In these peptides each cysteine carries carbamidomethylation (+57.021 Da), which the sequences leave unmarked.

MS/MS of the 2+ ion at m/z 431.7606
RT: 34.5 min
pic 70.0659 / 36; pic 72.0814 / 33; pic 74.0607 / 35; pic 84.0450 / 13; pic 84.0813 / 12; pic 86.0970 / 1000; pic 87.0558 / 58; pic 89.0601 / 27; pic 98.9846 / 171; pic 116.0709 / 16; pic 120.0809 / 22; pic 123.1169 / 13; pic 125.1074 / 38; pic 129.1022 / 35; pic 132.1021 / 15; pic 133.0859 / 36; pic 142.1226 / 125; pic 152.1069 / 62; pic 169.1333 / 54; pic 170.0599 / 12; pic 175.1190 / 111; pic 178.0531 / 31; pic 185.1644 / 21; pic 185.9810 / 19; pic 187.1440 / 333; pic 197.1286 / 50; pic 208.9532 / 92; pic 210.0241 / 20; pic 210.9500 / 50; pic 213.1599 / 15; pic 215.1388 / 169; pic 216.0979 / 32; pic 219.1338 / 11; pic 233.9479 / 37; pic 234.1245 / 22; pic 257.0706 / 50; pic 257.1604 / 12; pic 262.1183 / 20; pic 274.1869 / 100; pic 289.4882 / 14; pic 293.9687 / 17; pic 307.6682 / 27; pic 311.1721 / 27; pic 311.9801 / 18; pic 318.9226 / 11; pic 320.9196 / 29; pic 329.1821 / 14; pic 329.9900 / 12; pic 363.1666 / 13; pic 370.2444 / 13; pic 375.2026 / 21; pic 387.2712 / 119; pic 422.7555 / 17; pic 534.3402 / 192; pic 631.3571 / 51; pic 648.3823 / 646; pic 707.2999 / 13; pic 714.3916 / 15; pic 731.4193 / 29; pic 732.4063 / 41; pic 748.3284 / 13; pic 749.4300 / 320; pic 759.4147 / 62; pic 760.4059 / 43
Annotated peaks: {"y1": 175.12, "y2": 274.19, "y3": 387.27, "y4": 534.34, "y5": 648.38, "y6": 749.43, "b2": 215.14, "b3": 329.18, "y2-NH3": 257.16, "y3-NH3": 370.24, "y5-NH3": 631.36, "y6-H2O": 731.42, "y6-NH3": 732.41, "b2-H2O": 197.13, "b3-H2O": 311.17, "a2": 187.14, "parent-H2O(2+)": 422.76, "int(LV-CO)": 185.16, "int(LV)": 213.16, "int(TN)": 216.10, "int(NF-CO)": 234.12, "int(NF)": 262.12, "int(TNF)": 363.17, "int(NFL)": 375.20, "immonium V": 72.08, "immonium T": 74.06, "immonium L/I": 86.10, "immonium N": 87.06, "immonium F": 120.08}
Assignment: LTNFLVR (high, 99%)
Molecular formula: C40H67N11O10 | Calculated monoisotopic mass: 861.5072 Da | Error: -0.7 ppm | Share of listed intensity explained: 74% | Bond coverage: 6 of 6 | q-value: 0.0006 | Precursor neutral mass: 861.507 Da | Order not fixed by the main ion series: none

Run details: Organism: Homo sapiens. The proteins were cleaved with trypsin. Fragmentation type: HCD.